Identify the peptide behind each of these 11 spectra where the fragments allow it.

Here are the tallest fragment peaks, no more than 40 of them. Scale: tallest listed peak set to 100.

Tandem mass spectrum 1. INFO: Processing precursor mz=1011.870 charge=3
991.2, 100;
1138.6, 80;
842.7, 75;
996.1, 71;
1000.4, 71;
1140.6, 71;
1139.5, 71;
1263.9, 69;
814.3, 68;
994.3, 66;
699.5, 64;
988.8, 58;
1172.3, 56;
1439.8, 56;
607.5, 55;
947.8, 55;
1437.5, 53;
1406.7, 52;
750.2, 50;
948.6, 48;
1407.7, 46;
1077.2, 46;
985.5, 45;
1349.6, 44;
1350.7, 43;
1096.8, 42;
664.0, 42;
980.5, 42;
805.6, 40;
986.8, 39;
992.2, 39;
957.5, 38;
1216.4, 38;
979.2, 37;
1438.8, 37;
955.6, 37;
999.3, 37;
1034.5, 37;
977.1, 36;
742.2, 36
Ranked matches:
- [TMTpro]-K[TMTpro]QNAYIATQGPLPETMGDFWR at M+2	85%
- [TMTpro]-K[TMTpro]QNAYIATQ[Deamidated]GPLPETMGDFWR at M+1	5%
Residues the ladder does not order: K1-Y5, P11-L12, E14-R21
Peak labels for the first candidate:
ion	m/z
b5²⁺	607.5
b6²⁺	664.0
b7²⁺	699.5
b8²⁺	750.2
b9²⁺	814.3
b10²⁺	842.7
b12²⁺	947.8
b13²⁺	996.1
y9	1138.6
y9 isotope	1139.5

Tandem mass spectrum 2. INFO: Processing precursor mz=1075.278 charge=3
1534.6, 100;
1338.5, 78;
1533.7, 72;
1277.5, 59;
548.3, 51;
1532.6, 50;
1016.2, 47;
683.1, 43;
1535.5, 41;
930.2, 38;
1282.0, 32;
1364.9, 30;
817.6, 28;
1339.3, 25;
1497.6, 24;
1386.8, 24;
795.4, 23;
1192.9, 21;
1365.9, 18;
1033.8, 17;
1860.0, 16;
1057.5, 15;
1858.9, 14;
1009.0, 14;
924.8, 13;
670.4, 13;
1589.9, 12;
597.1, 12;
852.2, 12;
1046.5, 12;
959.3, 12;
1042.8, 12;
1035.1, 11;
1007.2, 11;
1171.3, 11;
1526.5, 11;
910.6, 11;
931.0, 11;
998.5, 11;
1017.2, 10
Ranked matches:
- [TMTpro]-FSMPGFK[TMTpro]GEGPDGDVK[TMTpro]LPK[TMTpro] at M+1	90%
Residues the ladder does not order: S2-M3, P4-K7, G8-E9, G10-D12, G13-D14, V15-K16, P18-K19
Peak labels:
ion	m/z
y2	548.3
y5²⁺	597.1
b3	670.4
y7²⁺	683.1
b9²⁺	795.4
y10²⁺	817.6
y16³⁺	852.2
y12²⁺	910.6
y18³⁺	924.8
b12²⁺	930.2
b14-H2O²⁺	1007.2
b14²⁺	1016.2
y5	1192.9
y16²⁺	1277.5
b16²⁺	1282.0
b17²⁺	1338.5
y7	1364.9
y7 isotope	1365.9
b9	1589.9
b12	1858.9
b12 isotope	1860.0

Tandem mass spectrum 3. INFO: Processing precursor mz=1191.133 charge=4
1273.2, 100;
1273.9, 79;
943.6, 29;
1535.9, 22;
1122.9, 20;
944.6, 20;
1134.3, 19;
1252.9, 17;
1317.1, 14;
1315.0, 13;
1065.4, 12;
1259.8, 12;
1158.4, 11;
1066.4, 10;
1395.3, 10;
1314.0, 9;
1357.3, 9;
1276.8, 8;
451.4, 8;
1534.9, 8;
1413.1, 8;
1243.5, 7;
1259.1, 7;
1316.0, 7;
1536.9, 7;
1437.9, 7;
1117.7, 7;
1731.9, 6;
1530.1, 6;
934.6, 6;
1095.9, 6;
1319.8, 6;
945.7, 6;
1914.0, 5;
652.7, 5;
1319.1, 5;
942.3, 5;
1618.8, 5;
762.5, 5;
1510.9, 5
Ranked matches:
- [TMTpro]-NVEDIELWLYEVEGHLASDDYGK[TMTpro]DLTNVQNLQK[TMTpro] at M+1	60%
- [TMTpro]-NVEDIELWLYEVEGHLASDDYGK[TMTpro]DLTN[Deamidated]VQNLQK[TMTpro]	25%
- [TMTpro]-NVEDIELWLYEVEGHLASDDYGK[TMTpro]DLTNVQN[Deamidated]LQK[TMTpro]	5%
Peak labels for the first candidate:
ion	m/z
y1	451.4
b4	762.5
y5	934.6
y20³⁺	942.3
y13²⁺	1065.4
b7	1117.7
b16²⁺ or y14²⁺	1122.9
b24³⁺	1134.3
b17²⁺	1158.4
b27³⁺	1243.5
b28³⁺	1276.8
b20²⁺	1317.1
b29³⁺	1319.1
b30³⁺	1357.3
y20²⁺	1413.1
b28²⁺	1914.0

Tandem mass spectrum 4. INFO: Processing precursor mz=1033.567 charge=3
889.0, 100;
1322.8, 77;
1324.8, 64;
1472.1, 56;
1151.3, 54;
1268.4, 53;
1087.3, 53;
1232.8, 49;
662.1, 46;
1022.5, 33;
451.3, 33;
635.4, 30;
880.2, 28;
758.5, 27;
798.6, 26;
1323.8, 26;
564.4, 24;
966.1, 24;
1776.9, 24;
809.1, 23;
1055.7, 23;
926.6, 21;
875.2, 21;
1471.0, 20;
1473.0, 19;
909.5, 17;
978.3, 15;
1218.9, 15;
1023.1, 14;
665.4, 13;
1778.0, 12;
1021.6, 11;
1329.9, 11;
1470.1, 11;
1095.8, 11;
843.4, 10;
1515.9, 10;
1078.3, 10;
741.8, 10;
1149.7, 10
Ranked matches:
- [TMTpro]-K[TMTpro]QITSYGETC[Carbamidomethyl]PGLEQYAIK[TMTpro]	99%
Peptide ends: one end was not made by the enzyme
Residues the ladder does not order: K1-Y6, G7-E8, P11-G12
Peak labels:
ion	m/z
y1	451.3
y2	564.4
y3	635.4
y9²⁺	662.1
b6²⁺	665.4
y10²⁺	741.8
b8²⁺	758.5
y4	798.6
b9²⁺	809.1
b10-H2O²⁺	880.2
b10²⁺	889.0
y5-NH3	909.5
y5	926.6
b12²⁺	966.1
b13²⁺	1022.5
y6	1055.7
b14-H2O²⁺	1078.3
b14²⁺	1087.3
b5-NH3	1149.7
b15²⁺	1151.3
b16²⁺	1232.8
b17²⁺	1268.4
y9	1322.8
y9 isotope	1323.8
b18²⁺	1324.8
b6	1329.9
b8	1515.9
b10	1776.9
b10 isotope	1778.0

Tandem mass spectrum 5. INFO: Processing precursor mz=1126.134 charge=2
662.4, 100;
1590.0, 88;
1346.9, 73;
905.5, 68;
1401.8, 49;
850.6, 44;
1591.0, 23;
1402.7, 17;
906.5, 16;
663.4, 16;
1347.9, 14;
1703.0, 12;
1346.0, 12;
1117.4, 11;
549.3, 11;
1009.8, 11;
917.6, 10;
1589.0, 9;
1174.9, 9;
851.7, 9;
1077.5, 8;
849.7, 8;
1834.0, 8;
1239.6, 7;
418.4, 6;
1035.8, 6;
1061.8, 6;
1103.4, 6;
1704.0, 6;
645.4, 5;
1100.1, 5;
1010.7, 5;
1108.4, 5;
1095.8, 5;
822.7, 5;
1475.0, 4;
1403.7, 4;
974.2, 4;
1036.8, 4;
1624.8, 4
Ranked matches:
- [TMTpro]-LK[TMTpro]PNLGN[Deamidated]GADLPNYR	95%
Residues the ladder does not order: P3-N4, G6-N7, G8-A9, P12-R15
Peak labels:
ion	m/z
b1	418.4
y4	549.3
y5-NH3	645.4
y5	662.4
y5 isotope	663.4
a2	822.7
b2	850.6
b2 isotope	851.7
y8	905.5
y8 isotope	906.5
y14²⁺	917.6
b4	1061.8
y10	1077.5
precursor-H2O²⁺	1117.4
b5	1174.9
b7	1346.9
b7 isotope	1347.9
y13	1401.8
y13 isotope	1402.7
b9	1475.0
b10	1590.0
b10 isotope	1591.0
b11	1703.0
b11 isotope	1704.0
y14	1834.0

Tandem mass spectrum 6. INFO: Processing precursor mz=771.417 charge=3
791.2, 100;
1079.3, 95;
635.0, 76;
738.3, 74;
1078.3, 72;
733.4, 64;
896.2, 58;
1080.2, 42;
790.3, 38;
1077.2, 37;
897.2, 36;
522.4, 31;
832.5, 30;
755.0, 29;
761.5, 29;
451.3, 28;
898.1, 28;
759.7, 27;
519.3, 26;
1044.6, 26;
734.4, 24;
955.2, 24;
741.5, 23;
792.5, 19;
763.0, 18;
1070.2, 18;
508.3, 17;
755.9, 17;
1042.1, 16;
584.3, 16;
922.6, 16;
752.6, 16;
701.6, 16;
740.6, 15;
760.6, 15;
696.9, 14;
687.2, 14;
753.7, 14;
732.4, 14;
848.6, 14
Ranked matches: unknown

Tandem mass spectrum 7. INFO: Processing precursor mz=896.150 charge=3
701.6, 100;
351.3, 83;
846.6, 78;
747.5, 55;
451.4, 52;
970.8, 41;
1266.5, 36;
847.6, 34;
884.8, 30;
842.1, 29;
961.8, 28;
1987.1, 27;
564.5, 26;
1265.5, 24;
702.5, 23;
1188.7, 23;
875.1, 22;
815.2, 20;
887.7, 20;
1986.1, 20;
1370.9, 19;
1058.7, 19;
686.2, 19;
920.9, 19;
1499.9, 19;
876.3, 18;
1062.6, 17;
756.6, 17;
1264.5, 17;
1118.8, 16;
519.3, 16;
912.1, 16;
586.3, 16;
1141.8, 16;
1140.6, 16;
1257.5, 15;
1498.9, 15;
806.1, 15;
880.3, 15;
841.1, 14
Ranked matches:
- [TMTpro]-VDIDVPDVNVQGPDW[Dioxidation]HLK[TMTpro]	70%
- another sequence or form	30%
Peak labels:
ion	m/z
y3²⁺	351.3
y1	451.4
b2	519.3
y2	564.5
b10²⁺	686.2
y3	701.6
y3 isotope	702.5
b4	747.5
y10-H2O²⁺	756.6
y11-H2O²⁺	806.1
y11²⁺	815.2
b5	846.6
b5 isotope	847.6
b14²⁺	884.8
y13-H2O²⁺	912.1
y13²⁺	920.9
y14-H2O²⁺	961.8
y14²⁺	970.8
b7	1058.7
b17²⁺	1118.8
y7	1188.7
b10	1370.9
b11	1498.9
b15	1986.1
b15 isotope	1987.1

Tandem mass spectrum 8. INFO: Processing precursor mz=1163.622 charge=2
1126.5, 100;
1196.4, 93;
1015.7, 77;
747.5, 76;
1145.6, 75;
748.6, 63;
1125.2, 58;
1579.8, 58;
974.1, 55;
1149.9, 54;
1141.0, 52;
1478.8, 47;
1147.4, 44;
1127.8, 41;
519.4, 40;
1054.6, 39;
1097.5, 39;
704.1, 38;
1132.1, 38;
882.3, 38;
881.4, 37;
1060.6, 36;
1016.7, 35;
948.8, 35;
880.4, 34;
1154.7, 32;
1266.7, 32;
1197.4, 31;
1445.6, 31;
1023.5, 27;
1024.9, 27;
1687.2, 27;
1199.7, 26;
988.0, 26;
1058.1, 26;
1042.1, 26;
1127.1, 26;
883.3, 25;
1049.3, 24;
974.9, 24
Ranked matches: no confident match

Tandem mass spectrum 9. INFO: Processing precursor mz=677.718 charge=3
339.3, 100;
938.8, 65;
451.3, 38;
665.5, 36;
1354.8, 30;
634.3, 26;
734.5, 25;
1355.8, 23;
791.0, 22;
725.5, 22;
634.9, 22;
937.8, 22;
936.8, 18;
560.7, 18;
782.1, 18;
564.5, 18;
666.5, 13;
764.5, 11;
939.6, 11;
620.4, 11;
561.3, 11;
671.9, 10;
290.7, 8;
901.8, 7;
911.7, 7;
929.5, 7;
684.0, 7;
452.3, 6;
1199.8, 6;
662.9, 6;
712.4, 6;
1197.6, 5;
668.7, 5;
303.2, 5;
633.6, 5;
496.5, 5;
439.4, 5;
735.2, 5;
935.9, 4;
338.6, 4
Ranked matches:
- [TMTpro]-RTN[Deamidated]AENEFVTIK[TMTpro]	90%
- [TMTpro]-RTNAEN[Deamidated]EFVTIK[TMTpro]	5%
Residues the ladder does not order: R1-N3, A4-E5
Peak labels for the first candidate:
ion	m/z
b3²⁺	339.3
b5²⁺	439.4
y1	451.3
y1 isotope	452.3
b6²⁺	496.5
b7²⁺	560.7
y2	564.5
y8-H2O²⁺	633.6
b8²⁺	634.3
y3	665.5
y3 isotope	666.5
precursor-H2O³⁺	671.9
b9²⁺	684.0
b10-H2O²⁺	725.5
b10²⁺	734.5
y4	764.5
b11-H2O²⁺	782.1
b11²⁺	791.0
y5	911.7
y9	1354.8
y9 isotope	1355.8

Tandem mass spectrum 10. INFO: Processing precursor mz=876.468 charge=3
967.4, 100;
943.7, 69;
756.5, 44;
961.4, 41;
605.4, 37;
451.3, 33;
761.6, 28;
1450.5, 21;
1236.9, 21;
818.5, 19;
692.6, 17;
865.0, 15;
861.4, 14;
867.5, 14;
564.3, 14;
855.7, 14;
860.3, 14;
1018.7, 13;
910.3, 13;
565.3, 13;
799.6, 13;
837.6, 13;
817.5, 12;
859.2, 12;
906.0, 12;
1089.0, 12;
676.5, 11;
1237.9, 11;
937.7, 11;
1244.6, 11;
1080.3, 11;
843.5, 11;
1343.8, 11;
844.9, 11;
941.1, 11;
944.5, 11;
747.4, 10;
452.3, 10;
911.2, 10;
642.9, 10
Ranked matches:
- [TMTpro]-VDIN[Deamidated]APDVDVQGPDWHLK[TMTpro]	65%
- another sequence or form	35%
Peak labels:
ion	m/z
y1	451.3
y1 isotope	452.3
y2	564.3
y8²⁺	642.9
y9²⁺	692.6
b4	747.4
y11²⁺	799.6
b5	818.5
y14²⁺	941.1
b17-H2O²⁺	1080.3
b17²⁺	1089.0
b9	1244.6
b10	1343.8

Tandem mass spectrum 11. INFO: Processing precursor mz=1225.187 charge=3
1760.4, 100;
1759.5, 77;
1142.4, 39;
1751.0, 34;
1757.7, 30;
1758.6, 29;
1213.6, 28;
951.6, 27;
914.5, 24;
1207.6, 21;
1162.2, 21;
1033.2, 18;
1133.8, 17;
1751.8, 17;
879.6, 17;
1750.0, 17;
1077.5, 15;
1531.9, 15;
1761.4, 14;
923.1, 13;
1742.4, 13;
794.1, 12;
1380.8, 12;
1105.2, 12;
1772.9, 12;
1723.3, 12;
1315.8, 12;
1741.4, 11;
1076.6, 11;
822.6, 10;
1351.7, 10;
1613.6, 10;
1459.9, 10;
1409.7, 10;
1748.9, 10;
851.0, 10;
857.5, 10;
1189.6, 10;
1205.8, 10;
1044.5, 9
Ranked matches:
- [TMTpro]-GSYGSGGSSYGSGGGSYGSGGGGGGH[Carbamidomethyl]GSYGSGSSSGGYR	60%
- another sequence or form	40%
Peak labels:
ion	m/z
y17²⁺	794.1
y18²⁺	822.6
y19²⁺	851.0
y9	857.5
y20²⁺	879.6
y10	914.5
y21²⁺	923.1
y22²⁺	951.6
y23²⁺	1033.2
b9 or b22²⁺	1044.5
y24²⁺	1076.6
y11	1077.5
y25²⁺	1105.2
y26²⁺	1133.8
y27²⁺	1162.2
b10-H2O	1189.6
y28²⁺	1205.8
b10	1207.6
y30²⁺	1315.8
b12	1351.7
b29²⁺	1380.8
y34²⁺	1459.9
y36²⁺	1531.9
b38-H2O²⁺	1741.4
y20	1757.7
y20 isotope	1758.6
b17	1772.9

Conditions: Sample: Homo sapiens. Proximity labeling screen to identify signaling partners of the G protein alpha subunit Galphaq in HEK293A cells using TurboID fused to wild-type or constitutively active (Q209L) Galphaq, with a plasma membrane-targeted TurboID-CaaX as a non-specific control, each in triplicate. Biotinylated proteins were captured by streptavidin and quantified by TMT10plex multiplexed LC-MS/MS. The sample: strain: HEK293A; material: cells; extract: streptavidin pulldown of biotinylated proteins; multiplexed conditions: Galphaq(Q209L)-TurboID, Galphaq(wild type)-TurboID, TurboID-CaaX control. Proteins were proteolysed with trypsin. Spectra were recorded on Orbitrap Fusion using CID fragmentation. Fragments were measured at unit resolution, so match them within 0.5 m/z.